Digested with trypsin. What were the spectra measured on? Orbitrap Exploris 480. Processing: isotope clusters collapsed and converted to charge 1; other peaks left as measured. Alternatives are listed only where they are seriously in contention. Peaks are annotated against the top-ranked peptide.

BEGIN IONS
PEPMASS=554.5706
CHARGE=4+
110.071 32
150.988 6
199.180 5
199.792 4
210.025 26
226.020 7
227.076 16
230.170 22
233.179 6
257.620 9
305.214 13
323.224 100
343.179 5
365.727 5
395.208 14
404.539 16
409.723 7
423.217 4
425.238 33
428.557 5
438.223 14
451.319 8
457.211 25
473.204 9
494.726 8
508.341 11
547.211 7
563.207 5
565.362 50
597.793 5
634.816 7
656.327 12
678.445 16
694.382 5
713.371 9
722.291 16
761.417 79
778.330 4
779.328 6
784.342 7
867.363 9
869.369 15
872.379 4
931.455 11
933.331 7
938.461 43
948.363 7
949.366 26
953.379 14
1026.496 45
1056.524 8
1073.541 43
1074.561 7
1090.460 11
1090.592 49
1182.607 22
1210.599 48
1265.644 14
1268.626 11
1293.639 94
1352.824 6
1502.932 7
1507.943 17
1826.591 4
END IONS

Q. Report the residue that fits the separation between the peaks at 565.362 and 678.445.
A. With a residue mass of 113.084, leucine or isoleucine (L/I) matches the gap of 113.083.

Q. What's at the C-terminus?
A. K = lysine.

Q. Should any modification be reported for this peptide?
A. Yes, it bears a TMTpro tag on the N-terminus and a TMTpro tag on K16.

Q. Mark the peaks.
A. 451.319 y1 +K[TMTpro], 508.341 y2 +G, 565.362 y3 +G, 678.445 y4 +I, 694.382 b4, 1073.541 b8, 1210.599 b9 +H, 656.327 b10++ +T, 1056.524 b8-NH3, 1293.639 b10-H2O, 1182.607 a9, 110.071 Imm-H, 305.214 cleaved tag

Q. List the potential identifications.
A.
1. [TMTpro]-FQGGHNAGHTLIIGGK[TMTpro] - confident, 99%